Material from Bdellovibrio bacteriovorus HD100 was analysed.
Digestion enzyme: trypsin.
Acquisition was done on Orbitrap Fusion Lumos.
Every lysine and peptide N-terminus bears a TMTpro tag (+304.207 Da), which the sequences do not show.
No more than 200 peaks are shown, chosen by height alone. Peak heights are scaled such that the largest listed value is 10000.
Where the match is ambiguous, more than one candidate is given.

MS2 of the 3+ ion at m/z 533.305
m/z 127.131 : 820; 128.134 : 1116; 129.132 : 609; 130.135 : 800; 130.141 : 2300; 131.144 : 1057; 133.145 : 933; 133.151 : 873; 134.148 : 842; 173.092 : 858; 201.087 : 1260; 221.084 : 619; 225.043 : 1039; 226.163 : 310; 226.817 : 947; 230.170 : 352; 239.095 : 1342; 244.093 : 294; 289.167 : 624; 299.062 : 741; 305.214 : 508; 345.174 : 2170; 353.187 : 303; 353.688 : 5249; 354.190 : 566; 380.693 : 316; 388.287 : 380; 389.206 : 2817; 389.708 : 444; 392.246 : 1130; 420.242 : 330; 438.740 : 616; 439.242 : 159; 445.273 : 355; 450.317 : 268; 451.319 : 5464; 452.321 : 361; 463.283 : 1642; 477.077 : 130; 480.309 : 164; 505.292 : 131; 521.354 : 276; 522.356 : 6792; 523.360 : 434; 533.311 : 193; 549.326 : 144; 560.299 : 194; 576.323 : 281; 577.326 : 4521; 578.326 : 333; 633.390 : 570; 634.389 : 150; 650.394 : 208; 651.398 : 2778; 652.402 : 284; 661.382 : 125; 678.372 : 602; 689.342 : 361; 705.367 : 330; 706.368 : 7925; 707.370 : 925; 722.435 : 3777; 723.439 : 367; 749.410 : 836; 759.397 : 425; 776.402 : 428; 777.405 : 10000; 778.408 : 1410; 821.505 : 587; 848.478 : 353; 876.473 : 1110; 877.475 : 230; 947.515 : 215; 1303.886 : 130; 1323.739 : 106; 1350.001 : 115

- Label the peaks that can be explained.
  451.319 y1 +K | 226.163 y1++ | 522.356 y2 +A | 651.398 y3 +E | 722.435 y4 +A | 821.505 y5 +V | 392.246 b1 +S | 463.283 b2 +A | 577.326 b3 +N | 706.368 b4 +E | 777.405 b5 +A | 876.473 b6 +V | 947.515 b7 +A | 633.390 y3-H2O | 445.273 b2-H2O | 560.299 b3-NH3 | 689.342 b4-NH3 | 759.397 b5-H2O | 549.326 a3 | 678.372 a4 | 749.410 a5 | 848.478 a6 | 173.092 internal EA-CO | 201.087 internal EA | 244.093 internal NE | 305.214 whole tag | 127.131 reporter ion | 128.134 reporter ion | 129.132 reporter ion | 130.135 reporter ion | 130.141 reporter ion | 131.144 reporter ion | 133.145 reporter ion | 133.151 reporter ion | 134.148 reporter ion | 452.321 y1 isotope | 523.360 y2 isotope | 578.326 b3 isotope | 634.389 y3-H2O isotope | 652.402 y3 isotope | 707.370 b4 isotope | 723.439 y4 isotope | 778.408 b5 isotope | 877.475 b6 isotope

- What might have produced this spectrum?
  SANEAVAEAK
Posterior probability: 0.99

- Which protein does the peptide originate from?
  Chaperone protein DnaK (dnaK, Q6MNF8), residues 556 to 565.

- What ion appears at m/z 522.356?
  The ion y2 accounts for m/z 522.356: the last 2 residues (AK), charge 1+.